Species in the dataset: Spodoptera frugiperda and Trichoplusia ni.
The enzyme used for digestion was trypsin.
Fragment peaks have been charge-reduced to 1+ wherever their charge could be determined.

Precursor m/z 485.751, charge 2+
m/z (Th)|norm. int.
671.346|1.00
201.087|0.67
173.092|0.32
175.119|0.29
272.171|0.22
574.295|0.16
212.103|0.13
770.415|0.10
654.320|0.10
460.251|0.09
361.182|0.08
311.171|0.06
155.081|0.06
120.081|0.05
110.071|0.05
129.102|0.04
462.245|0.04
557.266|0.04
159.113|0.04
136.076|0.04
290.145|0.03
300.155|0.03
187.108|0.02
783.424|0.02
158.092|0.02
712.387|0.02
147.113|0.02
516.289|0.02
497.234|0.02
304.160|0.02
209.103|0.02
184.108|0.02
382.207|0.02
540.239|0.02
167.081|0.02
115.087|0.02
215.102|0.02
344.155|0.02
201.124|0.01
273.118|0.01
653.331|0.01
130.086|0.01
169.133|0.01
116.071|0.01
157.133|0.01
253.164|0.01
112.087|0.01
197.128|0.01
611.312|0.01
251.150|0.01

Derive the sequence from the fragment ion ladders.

Neutral precursor mass: 969.487 Da, from m/z 485.751 at charge 2+.

y series read C-terminus first; origin at water plus a proton (19.018):
y1 175.119: +156.101 = R
y2 290.145: +115.026 = D
y3 361.182: +71.037 = A
y4 460.251: +99.069 = V
y5 574.295: +114.044 = N
y6 671.346: +97.051 = P
y7 770.415: +99.069 = V
Gap from the last y ion to MH+: 200.08 = a gap, perhaps A + E

From a start of one proton (1.007), the b ions read from the N-terminal end:
b2 201.087: +200.080 = a gap, perhaps A + E
b3 300.155: +99.068 = V

Sequence with mass gaps: [gap 200.080]VPNVADR.

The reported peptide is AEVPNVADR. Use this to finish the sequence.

AE accounts for the 200.080 gap (calc. 200.080).
Its calculated mass is 969.488 Da, and the precursor gives 969.487.

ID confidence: 0.99
Peaks accounted for:
| m/z | ion |
|---|---|
| 112.087 | immonium R-NH3 |
| 158.092 | y1-NH3 |
| 169.133 | int(VP-CO) |
| 173.092 | a2 |
| 175.119 | y1 |
| 184.108 | int(PN-CO) |
| 197.128 | int(VP) |
| 201.087 | b2 |
| 212.103 | int(PN) |
| 273.118 | y2-NH3 |
| 290.145 | y2 |
| 300.155 | b3 |
| 311.171 | int(VPN) |
| 344.155 | y3-NH3 |
| 361.182 | y3 |
| 382.207 | int(PNVA) |
| 460.251 | y4 |
| 497.234 | int(PNVAD) |
| 557.266 | y5-NH3 |
| 574.295 | y5 |
| 653.331 | y6-H2O |
| 654.320 | y6-NH3 |
| 671.346 | y6 |
| 770.415 | y7 |